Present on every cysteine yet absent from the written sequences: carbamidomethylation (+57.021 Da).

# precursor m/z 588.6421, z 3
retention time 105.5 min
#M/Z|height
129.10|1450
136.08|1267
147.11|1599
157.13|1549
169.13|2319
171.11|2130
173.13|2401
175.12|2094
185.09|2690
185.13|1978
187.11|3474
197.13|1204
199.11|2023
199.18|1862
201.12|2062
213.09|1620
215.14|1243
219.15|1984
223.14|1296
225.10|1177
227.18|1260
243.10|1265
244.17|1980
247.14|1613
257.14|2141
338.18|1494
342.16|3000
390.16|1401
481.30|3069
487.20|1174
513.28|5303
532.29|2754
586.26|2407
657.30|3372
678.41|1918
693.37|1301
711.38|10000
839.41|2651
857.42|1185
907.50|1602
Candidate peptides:
  HSFDVALSPVPTPGSPR	99%
Calculated mass: 1762.9002 Da; Intensity explained: 39%; Bond coverage: 8 of 16; From protein: Mannosyl-oligosaccharide glucosidase (mogs-1, Q19426); Taxon: Caenorhabditis elegans; Order not fixed by the main ion series: H1-S2, F3-D4, L7-S8, P9-V10, P11-T12, P13-P16
Fragment annotation: 711.38 y7 | 513.28 y5 | 657.30 b6 | 839.41 b8-H2O | 586.26 b5 | 257.14 y5++ | 175.12 y1 | 907.50 y9 | 693.37 y7-H2O | 857.42 b8 | 225.10 b2 | 487.20 b4

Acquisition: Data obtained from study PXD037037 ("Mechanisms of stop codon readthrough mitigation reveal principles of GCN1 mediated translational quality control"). The study covers Caenorhabditis elegans and Homo sapiens. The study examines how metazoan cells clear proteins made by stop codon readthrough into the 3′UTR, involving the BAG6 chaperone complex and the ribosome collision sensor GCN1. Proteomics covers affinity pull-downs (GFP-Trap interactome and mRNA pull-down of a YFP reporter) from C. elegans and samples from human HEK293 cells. The protease used was trypsin. Data were collected with HCD fragmentation on Q Exactive HF.